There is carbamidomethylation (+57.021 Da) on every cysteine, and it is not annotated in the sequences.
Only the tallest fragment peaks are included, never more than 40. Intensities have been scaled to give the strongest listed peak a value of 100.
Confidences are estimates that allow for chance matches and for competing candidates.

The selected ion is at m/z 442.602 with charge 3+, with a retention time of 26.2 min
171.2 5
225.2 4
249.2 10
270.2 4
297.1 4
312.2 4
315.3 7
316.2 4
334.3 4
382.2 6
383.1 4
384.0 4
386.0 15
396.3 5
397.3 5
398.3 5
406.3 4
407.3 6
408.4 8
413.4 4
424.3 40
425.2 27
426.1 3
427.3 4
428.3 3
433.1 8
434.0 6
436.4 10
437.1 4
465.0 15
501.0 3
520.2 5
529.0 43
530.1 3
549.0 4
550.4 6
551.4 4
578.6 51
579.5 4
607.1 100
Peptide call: LGVQIREELLR [near certain]
Modifications: none
Elemental formula: C58H104N18O17
Calculated monoisotopic mass: 1324.7827 Da
Cleavages seen: 5 of 10
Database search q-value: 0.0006
Protein: Na(+)/H(+) exchange regulatory cofactor NHE-RF (NHERF1, F7C1X7)
Position in protein: 102-112
Residues whose order the peaks leave open: R6-R11
Fragment matches: 171.2 is b2 | 386.0 is y9³⁺ | 408.4 is y6²⁺ | 465.0 is y7²⁺ | 529.0 is y8²⁺ | 578.6 is y9²⁺ | 607.1 is y10²⁺

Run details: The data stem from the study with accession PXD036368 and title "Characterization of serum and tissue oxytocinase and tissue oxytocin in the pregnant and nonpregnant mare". The sample material stems from Equus caballus. Protein cleavage by trypsin. Spectra from Orbitrap Fusion. The fragment scans are low resolution (about ±0.5 m/z).